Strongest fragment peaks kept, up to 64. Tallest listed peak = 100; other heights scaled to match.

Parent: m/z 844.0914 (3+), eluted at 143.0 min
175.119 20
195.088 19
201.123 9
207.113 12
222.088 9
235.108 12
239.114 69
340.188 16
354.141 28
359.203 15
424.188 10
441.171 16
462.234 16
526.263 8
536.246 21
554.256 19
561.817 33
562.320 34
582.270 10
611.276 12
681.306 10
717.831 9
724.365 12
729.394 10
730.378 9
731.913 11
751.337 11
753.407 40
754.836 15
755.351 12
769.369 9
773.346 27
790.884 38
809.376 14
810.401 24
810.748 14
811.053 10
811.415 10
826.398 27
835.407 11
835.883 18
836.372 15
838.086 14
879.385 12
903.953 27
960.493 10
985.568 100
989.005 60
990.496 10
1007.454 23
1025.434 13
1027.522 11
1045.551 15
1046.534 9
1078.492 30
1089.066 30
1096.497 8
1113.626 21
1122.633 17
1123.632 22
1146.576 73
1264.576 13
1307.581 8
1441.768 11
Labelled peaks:
y1 +R	175.119
y9	985.568
y10 +Q	1113.626
y14++	753.407
y17++ +GED	903.953
y18++ +L	960.493
y19++ +G	989.005
y20++ +I	1045.551
y21++ +S	1089.066
y22++ +D	1146.576
y23+++ +H	810.401
b2 +TH	239.114
b3 +D	354.141
b4 +S	441.171
b5 +I	554.256
b6 +G	611.276
b7 +L	724.365
b15++	773.346
b5-H2O	536.246
a5	526.263
precursor-H2O+++	838.086
int(SI)	201.123
y23+++ isotope	810.748
Top candidate: THDSIGLGEDGPTHQPVETIASLR, probability 90%
PTMs: none
Formula: C107H172N32O39
Theoretical neutral mass: 2529.2459 Da
Share of listed intensity explained: 52%
Backbone bonds with an ion: 11 of 23
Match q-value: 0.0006
Neutral mass: 2529.252 Da
Cleavage: one end was not made by the enzyme
Residues the ladder does not order: G8-D10, G11-H14, P16-L23

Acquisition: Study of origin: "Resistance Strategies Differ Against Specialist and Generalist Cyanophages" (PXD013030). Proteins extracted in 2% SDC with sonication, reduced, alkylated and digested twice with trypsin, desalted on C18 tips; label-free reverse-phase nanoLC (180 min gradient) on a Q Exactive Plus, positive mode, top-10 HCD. Experimental condition: organism: Synechococcus; treatment: cyanophage infection. The peptides result from digestion with trypsin. For these spectra the fragmentation method was HCD.